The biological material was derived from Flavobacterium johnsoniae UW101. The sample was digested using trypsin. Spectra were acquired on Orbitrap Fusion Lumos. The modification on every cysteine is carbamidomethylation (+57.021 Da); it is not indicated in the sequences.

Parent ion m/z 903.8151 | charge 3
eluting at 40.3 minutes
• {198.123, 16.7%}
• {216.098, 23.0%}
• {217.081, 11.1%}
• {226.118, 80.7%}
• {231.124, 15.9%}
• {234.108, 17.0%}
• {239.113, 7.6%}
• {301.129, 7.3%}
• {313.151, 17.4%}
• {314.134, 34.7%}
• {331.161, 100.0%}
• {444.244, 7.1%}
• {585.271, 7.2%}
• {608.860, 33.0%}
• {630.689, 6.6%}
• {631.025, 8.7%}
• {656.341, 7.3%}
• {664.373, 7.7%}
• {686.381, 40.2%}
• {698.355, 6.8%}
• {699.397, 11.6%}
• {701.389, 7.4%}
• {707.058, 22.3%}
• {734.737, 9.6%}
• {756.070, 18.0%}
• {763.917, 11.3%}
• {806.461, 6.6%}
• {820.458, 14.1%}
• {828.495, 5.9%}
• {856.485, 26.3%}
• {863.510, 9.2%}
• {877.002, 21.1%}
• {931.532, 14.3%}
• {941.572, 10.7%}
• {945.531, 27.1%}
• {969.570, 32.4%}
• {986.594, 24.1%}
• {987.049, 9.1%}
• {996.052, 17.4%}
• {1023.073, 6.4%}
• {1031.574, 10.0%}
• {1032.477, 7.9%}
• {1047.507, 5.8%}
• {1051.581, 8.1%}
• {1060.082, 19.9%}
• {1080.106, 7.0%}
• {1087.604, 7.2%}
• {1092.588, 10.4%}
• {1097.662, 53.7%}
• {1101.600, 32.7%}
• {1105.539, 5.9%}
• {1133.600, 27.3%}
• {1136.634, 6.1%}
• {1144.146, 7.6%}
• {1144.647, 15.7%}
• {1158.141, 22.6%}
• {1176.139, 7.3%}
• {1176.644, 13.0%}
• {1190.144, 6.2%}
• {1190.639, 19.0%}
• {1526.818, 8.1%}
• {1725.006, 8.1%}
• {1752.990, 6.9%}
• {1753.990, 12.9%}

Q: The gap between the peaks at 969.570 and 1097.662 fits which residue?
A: A gap of 128.092 fits lysine (K), residue mass 128.095.

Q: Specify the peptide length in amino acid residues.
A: Its length is 24 residues.

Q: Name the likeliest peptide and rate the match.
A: ISTRLDAVLKHYELLHTAGM[Oxidation]LPQS
Certainty: 99%

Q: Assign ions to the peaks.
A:
mz,ion
234.108,y2
331.161,y3
444.244,y4
686.381,b6
856.485,b8
969.570,b9
1097.662,b10
699.397,b12 2+
1526.818,b13
763.917,b13 2+
820.458,b14 2+
1752.990,b15
877.002,b15 2+
945.531,b16 2+
996.052,b17 2+
1031.574,b18 2+
1060.082,b19 2+
1133.600,b20 2+
1190.144,b21 2+
216.098,y2-H2O
217.081,y2-NH3
313.151,y3-H2O
314.134,y3-NH3
608.860,b11-H2O 2+
987.049,b17-H2O 2+
828.495,a8
941.572,a9
1725.006,a15
198.123,PQ-CO internal
226.118,PQ internal
239.113,HT internal
301.129,HY internal
1753.990,b15 isotope

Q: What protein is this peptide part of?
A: Outer membrane efflux protein (Fjoh_1353, A5FK84), residues 428 to 451.